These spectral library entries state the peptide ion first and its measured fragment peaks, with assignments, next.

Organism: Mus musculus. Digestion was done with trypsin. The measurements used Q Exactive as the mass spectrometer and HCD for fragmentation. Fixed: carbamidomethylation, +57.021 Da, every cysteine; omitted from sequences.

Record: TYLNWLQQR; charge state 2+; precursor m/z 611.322
(86.097; 0.30) "imm(L/I)"
(91.055; 0.02)
(101.071; 0.07) "imm(Q)"
(110.071; 0.02)
(112.087; 0.02) "imm(R-NH3)"
(120.081; 0.06)
(129.102; 0.04)
(130.065; 0.03)
(136.076; 0.24) "imm(Y)"
(141.102; 0.02)
(147.113; 0.03)
(157.134; 0.03)
(158.092; 0.02) "y1-NH3"
(159.091; 0.07) "imm(W)"
(174.091; 0.02)
(175.119; 0.10) "y1"
(183.113; 0.02)
(185.128; 0.02)
(192.102; 0.04)
(193.097; 0.03)
(214.118; 0.02)
(228.134; 0.06) "LN internal"
(234.145; 0.04)
(235.108; 0.26)
(237.123; 1.00) "a2"
(242.150; 0.02) "LQ internal"
(249.160; 0.04)
(263.102; 0.25)
(265.118; 0.33) "b2"
(273.134; 0.02) "NW-CO internal"
(285.155; 0.02)
(286.151; 0.03) "y2-NH3"
(301.130; 0.03) "NW internal"
(302.882; 0.04)
(303.177; 0.07) "y2"
(311.171; 0.02)
(347.229; 0.03)
(356.193; 0.02)
(360.191; 0.03) "b3-H2O"
(370.209; 0.02) "LQQ internal"
(376.186; 0.03)
(378.203; 0.02) "b3"
(396.199; 0.02)
(397.184; 0.03)
(399.236; 0.02)
(414.212; 0.08) "y3-NH3"
(418.266; 0.02)
(427.229; 0.05)
(431.236; 0.17) "y3"
(447.224; 0.02)
(489.304; 0.02)
(498.267; 0.02)
(527.295; 0.02) "y4-NH3"
(544.320; 0.24) "y4"
(560.341; 0.03)
(717.433; 0.02)
(730.399; 0.23) "y5"
(773.451; 0.04)
(774.454; 0.06)
(827.414; 0.05) "y6-NH3"
(844.439; 0.37) "y6"
(845.495; 0.05)
(940.500; 0.04) "y7-NH3"
(957.526; 0.35) "y7"
P(correct): 99%

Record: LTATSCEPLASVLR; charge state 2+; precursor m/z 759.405
(110.071; 0.19)
(120.081; 0.24)
(129.065; 0.07)
(129.102; 0.17)
(130.050; 0.05)
(130.065; 0.06)
(130.086; 0.08)
(133.043; 0.07) "imm(C(cam))"
(136.075; 0.16)
(142.122; 0.12)
(145.097; 0.06) "TA-CO internal"
(147.112; 0.16)
(155.081; 0.06) "TA-H2O internal"
(158.092; 0.06) "y1-NH3"
(159.091; 0.06)
(169.133; 0.06)
(171.076; 0.05)
(173.092; 0.12) "TA internal"
(175.119; 0.26) "y1"
(183.149; 0.06) "PL-CO internal"
(185.165; 0.07)
(187.144; 0.18) "a2"
(197.128; 0.34) "b2-H2O"
(201.123; 0.18)
(211.143; 0.23) "PL internal"
(215.139; 0.24) "b2"
(229.118; 0.06)
(235.119; 0.13)
(239.139; 0.05)
(242.113; 0.06)
(243.133; 0.05)
(246.156; 0.13)
(256.128; 0.07) "TAT-H2O internal"
(268.165; 0.21) "b3-H2O"
(274.139; 0.05) "TAT internal"
(288.203; 0.09) "y2"
(290.080; 0.10) "CE internal"
(297.119; 0.10)
(302.874; 0.27)
(302.895; 0.08)
(330.145; 0.05)
(354.165; 0.20)
(358.140; 0.06)
(369.212; 0.06) "b4-H2O"
(387.224; 0.06) "b4"
(417.245; 0.05)
(474.303; 0.11) "y4"
(530.329; 0.05)
(545.342; 0.10) "y5"
(628.343; 0.08)
(687.031; 0.16)
(755.476; 1.00) "y7"
(842.460; 0.13)
(884.520; 0.20) "y8"
(922.414; 0.07)
(1044.549; 0.39) "y9"
(1050.466; 0.07)
(1080.521; 0.05)
(1087.469; 0.18)
(1131.581; 0.47) "y10"
(1232.632; 0.23) "y11"
(1278.585; 0.07)
(1285.657; 0.06) "y12-H2O"
(1303.661; 0.20) "y12"
P(correct): 99%